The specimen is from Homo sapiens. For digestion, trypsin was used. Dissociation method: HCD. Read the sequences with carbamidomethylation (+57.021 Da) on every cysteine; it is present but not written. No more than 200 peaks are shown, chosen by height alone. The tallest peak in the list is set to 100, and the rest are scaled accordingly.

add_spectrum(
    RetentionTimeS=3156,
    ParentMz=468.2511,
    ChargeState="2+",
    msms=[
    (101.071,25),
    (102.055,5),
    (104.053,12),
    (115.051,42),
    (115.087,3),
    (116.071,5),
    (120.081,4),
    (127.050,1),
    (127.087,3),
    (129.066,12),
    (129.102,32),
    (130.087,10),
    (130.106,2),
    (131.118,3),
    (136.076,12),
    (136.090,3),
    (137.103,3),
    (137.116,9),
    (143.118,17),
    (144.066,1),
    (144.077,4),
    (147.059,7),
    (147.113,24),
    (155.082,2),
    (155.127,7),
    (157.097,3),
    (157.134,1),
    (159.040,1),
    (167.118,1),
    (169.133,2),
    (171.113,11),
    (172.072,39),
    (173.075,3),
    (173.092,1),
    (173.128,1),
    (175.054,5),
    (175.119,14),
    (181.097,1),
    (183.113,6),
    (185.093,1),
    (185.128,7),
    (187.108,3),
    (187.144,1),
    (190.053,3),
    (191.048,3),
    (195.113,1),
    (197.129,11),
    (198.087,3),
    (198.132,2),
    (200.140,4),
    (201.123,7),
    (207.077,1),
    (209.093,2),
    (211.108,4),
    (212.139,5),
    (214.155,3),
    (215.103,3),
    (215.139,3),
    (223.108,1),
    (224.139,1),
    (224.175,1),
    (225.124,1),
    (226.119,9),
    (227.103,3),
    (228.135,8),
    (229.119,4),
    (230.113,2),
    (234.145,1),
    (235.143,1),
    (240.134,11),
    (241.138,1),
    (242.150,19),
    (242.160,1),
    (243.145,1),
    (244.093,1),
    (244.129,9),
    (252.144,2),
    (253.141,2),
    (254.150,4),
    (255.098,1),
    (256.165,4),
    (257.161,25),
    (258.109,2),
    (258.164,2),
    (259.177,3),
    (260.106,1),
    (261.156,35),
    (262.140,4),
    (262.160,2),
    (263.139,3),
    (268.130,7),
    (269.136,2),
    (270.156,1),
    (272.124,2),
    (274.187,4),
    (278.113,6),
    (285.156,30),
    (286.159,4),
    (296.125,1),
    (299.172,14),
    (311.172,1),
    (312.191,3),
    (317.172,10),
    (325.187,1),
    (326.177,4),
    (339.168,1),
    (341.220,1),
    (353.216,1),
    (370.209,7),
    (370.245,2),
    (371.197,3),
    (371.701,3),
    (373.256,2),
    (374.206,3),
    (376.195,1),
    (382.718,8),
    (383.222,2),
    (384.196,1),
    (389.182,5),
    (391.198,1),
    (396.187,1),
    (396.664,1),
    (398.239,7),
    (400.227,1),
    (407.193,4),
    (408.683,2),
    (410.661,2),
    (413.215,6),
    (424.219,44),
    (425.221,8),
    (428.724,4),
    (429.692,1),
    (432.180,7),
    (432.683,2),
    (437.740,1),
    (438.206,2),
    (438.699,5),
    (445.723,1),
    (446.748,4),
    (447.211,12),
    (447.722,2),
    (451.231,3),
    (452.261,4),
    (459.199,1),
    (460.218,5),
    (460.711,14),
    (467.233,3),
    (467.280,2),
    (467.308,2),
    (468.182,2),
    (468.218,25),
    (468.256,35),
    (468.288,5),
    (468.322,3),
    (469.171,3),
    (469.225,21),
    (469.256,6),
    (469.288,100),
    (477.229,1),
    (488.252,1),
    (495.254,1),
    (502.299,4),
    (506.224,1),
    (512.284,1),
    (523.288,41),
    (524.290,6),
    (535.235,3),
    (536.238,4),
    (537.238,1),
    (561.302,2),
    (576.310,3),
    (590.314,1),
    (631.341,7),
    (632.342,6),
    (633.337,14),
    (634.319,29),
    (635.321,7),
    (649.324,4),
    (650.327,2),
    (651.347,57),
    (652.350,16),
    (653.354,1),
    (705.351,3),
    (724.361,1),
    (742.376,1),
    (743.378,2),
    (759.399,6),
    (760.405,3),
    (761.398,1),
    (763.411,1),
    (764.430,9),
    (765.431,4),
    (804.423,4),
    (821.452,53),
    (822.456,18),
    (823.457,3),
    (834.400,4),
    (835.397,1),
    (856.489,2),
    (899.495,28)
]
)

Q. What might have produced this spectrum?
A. [+43.0058]-AGLQVYNK
Match probability: 99%
Lower-ranked matches: none

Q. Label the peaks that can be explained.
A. 147.113 y1, 261.156 y2, 424.219 y3, 523.288 y4, 651.347 y5, 326.177 y5++, 764.430 y6, 382.718 y6++, 821.452 y7, 115.051 b1, 172.072 b2, 285.156 b3, 413.215 b4, 512.284 b5, 129.102 y1-H2O, 130.087 y1-NH3, 243.145 y2-H2O, 244.129 y2-NH3, 407.193 y3-NH3, 634.319 y5-NH3, 374.206 y6-NH3++, 804.423 y7-NH3, 396.187 b4-NH3, 495.254 b5-NH3, 144.077 a2, 257.161 a3, 143.118 internal GL-CO, 171.113 internal GL, 200.140 internal QV-CO, 214.155 internal LQ-CO, 228.135 internal QV, 235.143 internal VY-CO, 242.150 internal LQ, 263.139 internal VY, 278.113 internal YN, 299.172 internal GLQ, 341.220 internal LQV, 391.198 internal QVY, 398.239 internal GLQV, 101.071 Q immonium, 136.076 Y immonium, 130.106 y1-H2O iso1, 173.075 b2 iso1, 258.164 a3 iso1, 262.160 y2 iso1, 286.159 b3 iso1, 383.222 y6++ iso1, 425.221 y3 iso1, 524.290 y4 iso1, 635.321 y5-NH3 iso1, 652.350 y5 iso1, 653.354 y5 iso2, 765.431 y6 iso1, 822.456 y7 iso1, 823.457 y7 iso2